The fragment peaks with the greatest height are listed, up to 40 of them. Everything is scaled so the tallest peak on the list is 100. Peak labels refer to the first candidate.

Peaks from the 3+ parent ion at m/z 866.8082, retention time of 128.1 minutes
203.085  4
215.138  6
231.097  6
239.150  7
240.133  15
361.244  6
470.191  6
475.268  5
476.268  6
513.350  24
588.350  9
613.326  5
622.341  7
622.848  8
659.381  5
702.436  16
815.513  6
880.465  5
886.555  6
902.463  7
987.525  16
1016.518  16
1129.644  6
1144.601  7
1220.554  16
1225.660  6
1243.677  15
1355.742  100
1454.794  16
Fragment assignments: 361.244 y3+ +TLK, 476.268 y4+ +D, 702.436 y6+ +LL, 815.513 y7+ +I, 886.555 y8+ +A, 1129.644 y10+ +NE, 1355.742 y12+ +PE, 1454.794 y13+ +V, 475.268 b4+, 588.350 b5+ +L, 659.381 b6+ +A, 902.463 b8+ +DQ, 1016.518 b9+ +N, 1144.601 b10+ +K, 1243.677 b11+ +V, 622.341 b11++, 239.150 b2-H2O+, 240.133 b2-NH3+, 1225.660 b11-H2O+, 613.326 b11-H2O++, 215.138 int(TL), 622.848 b11++ isotope
Peptide matches:
#1 KQAFLADQNKVPENEAILLDTLK (99%)
Formula: C116H192N30O37
Calculated mass: 2597.4065 Da
Precursor mass error: -1.4 ppm
Intensity explained: 78%
Bond coverage: 13 of 22
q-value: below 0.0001
Source protein: Saccharolysin (PRD1, P25375)
Species: Saccharomyces cerevisiae
Neutral mass: 2597.403 Da

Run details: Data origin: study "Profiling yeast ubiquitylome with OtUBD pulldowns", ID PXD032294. Biological source: Saccharomyces cerevisiae. The sample: material: whole cell lysate, affinity pulldown eluate; medium: YPD; time: mid-exponential phase. enzyme=trypsin. The instrument used was Q Exactive.